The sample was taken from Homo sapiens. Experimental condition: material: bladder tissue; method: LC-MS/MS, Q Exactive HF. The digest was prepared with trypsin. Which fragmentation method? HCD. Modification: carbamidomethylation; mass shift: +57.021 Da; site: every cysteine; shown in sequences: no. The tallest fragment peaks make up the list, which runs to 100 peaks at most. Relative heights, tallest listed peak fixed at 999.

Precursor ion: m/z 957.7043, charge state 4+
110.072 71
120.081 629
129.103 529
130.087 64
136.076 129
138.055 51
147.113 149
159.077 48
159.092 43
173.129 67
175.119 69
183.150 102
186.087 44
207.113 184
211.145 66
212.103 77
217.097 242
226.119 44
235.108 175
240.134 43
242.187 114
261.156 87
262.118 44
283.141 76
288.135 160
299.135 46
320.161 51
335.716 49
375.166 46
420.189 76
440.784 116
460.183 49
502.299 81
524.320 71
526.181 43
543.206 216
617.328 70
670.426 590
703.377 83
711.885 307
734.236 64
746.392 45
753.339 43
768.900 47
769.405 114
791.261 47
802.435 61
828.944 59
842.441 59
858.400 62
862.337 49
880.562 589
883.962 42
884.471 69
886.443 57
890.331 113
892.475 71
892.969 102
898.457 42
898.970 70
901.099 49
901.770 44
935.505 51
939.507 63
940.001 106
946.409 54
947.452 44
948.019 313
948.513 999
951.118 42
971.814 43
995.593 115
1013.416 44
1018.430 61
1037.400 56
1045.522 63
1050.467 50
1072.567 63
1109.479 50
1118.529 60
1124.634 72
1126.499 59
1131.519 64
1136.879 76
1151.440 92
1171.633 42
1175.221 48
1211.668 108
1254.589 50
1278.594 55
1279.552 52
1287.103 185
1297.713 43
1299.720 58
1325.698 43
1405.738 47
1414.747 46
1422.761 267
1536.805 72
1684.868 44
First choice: FSANGGCGYVLKPGCMCQGVFNPNSEDPLPGQLKK isolated at M+1
Confidence: high, 90%
Monoisotopic mass: 3825.7735 Da | Backbone bonds with an ion: 16 of 34 | Source protein: 1-phosphatidylinositol 4,5-bisphosphate phosphodiesterase eta-2 (PLCH2, O75038) | Position in protein: 724-758 | Species: Homo sapiens | Stretches of unproven order: F1-S2, A3-N4, G5-Y9, P13-V20, P28-L29, P30-K34
Fragment matches:
  147.113 y1+
  670.426 y6+
  335.716 y6++
  880.562 y8+
  440.784 y8++
  995.593 y9+
  1124.634 y10+
  1211.668 y11+
  1325.698 y12+
  1422.761 y13+
  711.885 y13++
  1536.805 y14+
  768.900 y14++
  842.441 y15++
  1287.103 y23++
  858.400 y23+++
  901.099 y24+++
  971.814 y26+++
  235.108 b2+
  420.189 b4+
  1013.416 b10+
  1126.499 b11+
  1254.589 b12+
  129.103 y1-H2O+
  130.087 y1-NH3+
  1405.738 y13-NH3+
  703.377 y13-NH3++
  1278.594 y23-NH3++
  217.097 b2-H2O+
  288.135 b3-H2O+
  460.183 b5-NH3+
  1109.479 b11-NH3+
  207.113 a2+
  159.077 int(SA)
  183.150 int(PL-CO)
  186.087 int(AN)
  211.145 int(PL)
  212.103 int(NP)
  242.187 int(LK)
  262.118 int(FN)
  283.141 int(PGQ)
  299.135 int(PNS)
  320.161 int(GYV)
  524.320 int(PGQLK)
  543.206 int(PNSED)
  120.081 immonium F
  136.076 immonium Y
  769.405 y14++ isotope
Further peaks fit a co-eluting peptide: QKLEDKVENLVDQLNK/2 at m/z 957.02, with y2+ 261.156, y4+ 502.299, y5+ 617.328, y9+ 1072.567, y10+ 1171.633, y11+ 1299.720, y12+ 1414.747